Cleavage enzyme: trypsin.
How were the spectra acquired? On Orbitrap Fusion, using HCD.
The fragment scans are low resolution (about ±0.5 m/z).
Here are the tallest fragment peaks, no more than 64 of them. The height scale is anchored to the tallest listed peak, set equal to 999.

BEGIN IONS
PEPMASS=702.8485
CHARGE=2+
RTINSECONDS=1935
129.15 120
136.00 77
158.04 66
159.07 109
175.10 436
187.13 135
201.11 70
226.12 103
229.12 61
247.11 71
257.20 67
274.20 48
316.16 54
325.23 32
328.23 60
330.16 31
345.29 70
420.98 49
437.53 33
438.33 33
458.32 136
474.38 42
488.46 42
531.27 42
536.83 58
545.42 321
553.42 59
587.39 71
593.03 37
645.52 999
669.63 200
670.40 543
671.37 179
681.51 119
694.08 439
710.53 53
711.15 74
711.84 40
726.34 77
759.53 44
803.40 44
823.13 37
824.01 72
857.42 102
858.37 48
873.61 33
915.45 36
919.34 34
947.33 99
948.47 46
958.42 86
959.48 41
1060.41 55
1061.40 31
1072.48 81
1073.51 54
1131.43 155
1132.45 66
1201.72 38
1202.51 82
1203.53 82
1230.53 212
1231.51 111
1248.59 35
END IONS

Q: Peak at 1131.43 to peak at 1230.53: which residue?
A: A residue mass of 99.07, that of valine (V), matches the observed gap of 99.10.

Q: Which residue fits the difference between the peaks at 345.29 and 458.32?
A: The gap amounts to 113.03; the matching residue is leucine or isoleucine (L/I) at residue mass 113.08.

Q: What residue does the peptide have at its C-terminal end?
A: Arginine, written R.

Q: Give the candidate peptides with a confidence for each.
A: DAENTMRELAVR (prob. 99%)

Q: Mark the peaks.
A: y1+ = 175.10, y2+ = 274.20, y3+ = 345.29, y4+ = 458.32, y5+ = 587.39, y9++ = 545.42, y11++ = 645.52, b2+ = 187.13, b3+ = 316.16, b5+ = 531.27, b8+ = 947.33, b9+ = 1060.41, b10+ = 1131.43, b11+ = 1230.53, y1-NH3+ = 158.04, y2-NH3+ = 257.20, y3-NH3+ = 328.23, y6-NH3+ = 726.34, y7-NH3+ = 857.42, y8-NH3+ = 958.42, y9-NH3+ = 1072.48, a2+ = 159.07, a8+ = 919.34, a11+ = 1202.51, precursor-H2O++ = 694.08, y7-NH3+ isotope = 858.37, b8+ isotope = 948.47, y8-NH3+ isotope = 959.48, b9+ isotope = 1061.40, y9-NH3+ isotope = 1073.51, b10+ isotope = 1132.45, b11+ isotope = 1231.51

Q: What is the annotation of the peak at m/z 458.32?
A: The identity of the m/z 458.32 peak is y4+: the last 4 residues (LAVR), charge 1+.

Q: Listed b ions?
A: b2, b3, b5, b8, b9, b10 and b11.

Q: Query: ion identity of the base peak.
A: m/z 645.52 is assigned as y11++, that is, the last 11 residues (AENTMRELAVR), charge 2+.